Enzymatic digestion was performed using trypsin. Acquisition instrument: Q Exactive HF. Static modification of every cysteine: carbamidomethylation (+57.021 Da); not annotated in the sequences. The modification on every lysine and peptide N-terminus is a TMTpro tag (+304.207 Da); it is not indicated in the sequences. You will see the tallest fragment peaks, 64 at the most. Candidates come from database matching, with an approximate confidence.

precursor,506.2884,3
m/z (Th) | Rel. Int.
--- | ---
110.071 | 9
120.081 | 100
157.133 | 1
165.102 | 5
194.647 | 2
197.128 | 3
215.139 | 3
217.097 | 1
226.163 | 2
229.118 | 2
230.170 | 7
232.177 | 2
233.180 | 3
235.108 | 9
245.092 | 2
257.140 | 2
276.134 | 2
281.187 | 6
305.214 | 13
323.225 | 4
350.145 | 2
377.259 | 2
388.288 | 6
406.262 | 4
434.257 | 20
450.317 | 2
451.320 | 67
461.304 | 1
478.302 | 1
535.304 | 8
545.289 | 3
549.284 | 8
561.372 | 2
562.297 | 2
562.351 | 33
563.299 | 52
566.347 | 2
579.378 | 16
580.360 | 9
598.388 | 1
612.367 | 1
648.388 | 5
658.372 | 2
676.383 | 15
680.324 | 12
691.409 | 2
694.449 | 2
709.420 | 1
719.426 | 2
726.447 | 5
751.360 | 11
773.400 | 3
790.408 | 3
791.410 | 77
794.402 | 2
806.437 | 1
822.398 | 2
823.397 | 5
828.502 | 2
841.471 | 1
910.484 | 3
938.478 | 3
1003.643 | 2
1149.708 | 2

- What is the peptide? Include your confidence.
  EELDFQK [high]

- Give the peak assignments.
  120.081 imm(F); 791.410 b4; 451.320 y1; 563.299 b2; 562.351 y2-NH3; 434.257 b1; 579.378 y2; 676.383 b3; 305.214 whole tag; 535.304 a2; 726.447 y3; 648.388 a3; 406.262 a1; 938.478 b5; 545.289 b2-H2O; 910.484 a5; 773.400 b4-H2O; 229.118 internal LD; 561.372 y2-H2O; 226.163 y1++; 276.134 internal FQ; 658.372 b3-H2O; 841.471 y4; 709.420 y3-NH3

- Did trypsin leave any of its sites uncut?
  No.

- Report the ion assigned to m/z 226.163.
  Assignment for m/z 226.163: y1++, i.e. the last residue (K), charge 2+.

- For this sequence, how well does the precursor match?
  Calculated m/z: 506.2883; error: +0.2 ppm.

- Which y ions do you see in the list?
  y1, y2, y3 and y4.